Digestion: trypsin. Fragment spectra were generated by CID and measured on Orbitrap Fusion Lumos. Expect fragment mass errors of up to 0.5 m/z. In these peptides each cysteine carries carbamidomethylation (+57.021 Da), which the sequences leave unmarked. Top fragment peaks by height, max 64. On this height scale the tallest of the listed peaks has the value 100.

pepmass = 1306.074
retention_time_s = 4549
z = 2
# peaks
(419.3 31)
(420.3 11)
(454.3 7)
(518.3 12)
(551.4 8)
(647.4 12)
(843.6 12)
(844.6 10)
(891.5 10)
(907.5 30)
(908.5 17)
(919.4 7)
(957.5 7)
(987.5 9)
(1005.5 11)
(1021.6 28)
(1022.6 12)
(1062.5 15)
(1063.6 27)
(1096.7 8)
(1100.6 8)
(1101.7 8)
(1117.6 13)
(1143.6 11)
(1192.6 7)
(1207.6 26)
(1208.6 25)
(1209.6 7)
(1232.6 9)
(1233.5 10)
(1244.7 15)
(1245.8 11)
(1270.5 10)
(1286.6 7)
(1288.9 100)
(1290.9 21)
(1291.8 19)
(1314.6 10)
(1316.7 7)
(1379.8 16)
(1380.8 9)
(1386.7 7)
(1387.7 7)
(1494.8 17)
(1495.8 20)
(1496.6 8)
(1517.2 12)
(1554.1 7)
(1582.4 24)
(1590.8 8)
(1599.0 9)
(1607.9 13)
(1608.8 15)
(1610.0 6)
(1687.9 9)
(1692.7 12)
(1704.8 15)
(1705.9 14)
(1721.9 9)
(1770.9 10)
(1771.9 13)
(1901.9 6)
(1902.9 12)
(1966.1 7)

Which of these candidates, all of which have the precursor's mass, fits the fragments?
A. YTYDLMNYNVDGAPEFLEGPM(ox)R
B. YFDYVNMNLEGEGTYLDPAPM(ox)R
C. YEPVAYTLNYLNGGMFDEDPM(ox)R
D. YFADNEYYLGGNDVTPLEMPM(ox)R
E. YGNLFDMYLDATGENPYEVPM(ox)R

The answer is E.

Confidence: 99%
Peak assignments:
419.3 y3
518.3 y4
647.4 y5
907.5 y7
908.5 y7 13C
987.5 b8-17
1021.6 y8
1022.6 y8 13C
1100.6 b9-17
1117.6 b9
1207.6 y10
1232.6 b10
1286.6 b11-17
1379.8 y12
1380.8 y12 13C
1386.7 b12-18
1387.7 b12-17
1494.8 y13
1590.8 b14
1607.9 y14
1608.8 y14 13C
1687.9 b15-17
1704.8 b15
1705.9 b15 13C
1770.9 y15
1771.9 y15 13C
1901.9 y16